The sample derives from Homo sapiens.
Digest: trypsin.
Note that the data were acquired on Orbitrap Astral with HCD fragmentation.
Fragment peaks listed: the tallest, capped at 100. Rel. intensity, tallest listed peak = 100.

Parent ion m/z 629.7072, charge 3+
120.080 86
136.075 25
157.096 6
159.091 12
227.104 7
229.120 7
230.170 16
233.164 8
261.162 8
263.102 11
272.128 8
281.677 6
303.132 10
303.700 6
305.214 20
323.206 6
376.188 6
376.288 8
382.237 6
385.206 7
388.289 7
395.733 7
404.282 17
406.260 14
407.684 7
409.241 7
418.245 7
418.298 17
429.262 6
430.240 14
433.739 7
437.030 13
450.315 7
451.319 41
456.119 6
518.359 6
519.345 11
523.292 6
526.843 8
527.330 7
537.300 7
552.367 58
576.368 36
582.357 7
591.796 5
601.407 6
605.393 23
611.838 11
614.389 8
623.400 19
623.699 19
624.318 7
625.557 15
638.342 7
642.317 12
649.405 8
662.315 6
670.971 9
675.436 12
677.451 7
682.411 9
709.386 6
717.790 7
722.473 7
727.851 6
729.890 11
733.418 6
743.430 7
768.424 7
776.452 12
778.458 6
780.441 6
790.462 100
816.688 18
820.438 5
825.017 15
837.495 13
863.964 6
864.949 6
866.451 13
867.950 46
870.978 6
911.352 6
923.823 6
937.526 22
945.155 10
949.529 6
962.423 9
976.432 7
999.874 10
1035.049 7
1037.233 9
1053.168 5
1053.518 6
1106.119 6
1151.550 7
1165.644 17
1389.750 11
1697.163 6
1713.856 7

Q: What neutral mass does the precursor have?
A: With 1.00728 as the proton mass, (m/z − 1.00728) × 3 = 1886.100 Da.

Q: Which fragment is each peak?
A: {"120.080": "imm F", "305.214": "tag ion", "376.188": "internal DFI", "385.206": "internal LGVD", "406.260": "b1", "451.319": "y1", "519.345": "b2", "552.367": "y2", "576.368": "b3", "605.393": "y3-H2O", "623.400": "y3", "623.699": "parent-H2O+++", "675.436": "b4", "722.473": "y4", "790.462": "b5", "837.495": "y5", "937.526": "b6", "1165.644": "b8"}

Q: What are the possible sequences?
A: [TMTpro]-TLGVDFIDVATK[TMTpro] (very strong)

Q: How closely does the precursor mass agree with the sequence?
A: We calculate m/z 629.7076, so the error is -0.7 ppm.

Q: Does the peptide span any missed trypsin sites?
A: None present.

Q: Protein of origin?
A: Carbamoyl-phosphate synthase [ammonia], mitochondrial (CPS1, P31327), residues 1270 to 1281.